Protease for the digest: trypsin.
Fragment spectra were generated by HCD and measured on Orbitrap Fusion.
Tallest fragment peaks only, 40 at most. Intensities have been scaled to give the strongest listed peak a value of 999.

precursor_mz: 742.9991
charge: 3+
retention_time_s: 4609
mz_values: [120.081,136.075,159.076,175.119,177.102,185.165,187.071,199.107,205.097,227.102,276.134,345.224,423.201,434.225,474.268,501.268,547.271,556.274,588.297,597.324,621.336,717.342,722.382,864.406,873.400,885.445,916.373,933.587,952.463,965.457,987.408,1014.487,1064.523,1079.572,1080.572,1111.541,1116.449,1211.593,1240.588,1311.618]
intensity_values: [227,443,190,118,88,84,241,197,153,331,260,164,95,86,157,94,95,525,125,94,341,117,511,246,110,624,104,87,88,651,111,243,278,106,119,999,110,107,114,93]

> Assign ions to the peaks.
175.119  y1 +R
345.224  y3 +GL
474.268  y4 +E
621.336  y5 +F
722.382  y6 +T
885.445  y7 +Y
1014.487  y8 +E
1111.541  y9 +P
556.274  y9 2+
1240.588  y10 +E
1311.618  y11 +A
187.071  b2 +DA
916.373  b9
987.408  b10 +A
1116.449  b11 +E
434.225  y7-H2O 2+
547.271  y9-H2O 2+
159.076  a2
199.107  int. EP-CO
227.102  int. EP
120.081  imm(F)
136.075  imm(Y)

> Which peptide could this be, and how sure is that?
DALDGPSMEAEPEYTFEGLR
How sure: 99%

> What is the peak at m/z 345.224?
m/z 345.224 is labelled y3, which refers to the last 3 residues (GLR), charge 1+.

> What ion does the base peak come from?
m/z 1111.541 is due to y9, that is, the last 9 residues (PEYTFEGLR), charge 1+.

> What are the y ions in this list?
y1, y3, y4, y5, y6, y7, y8, y9, y10 and y11.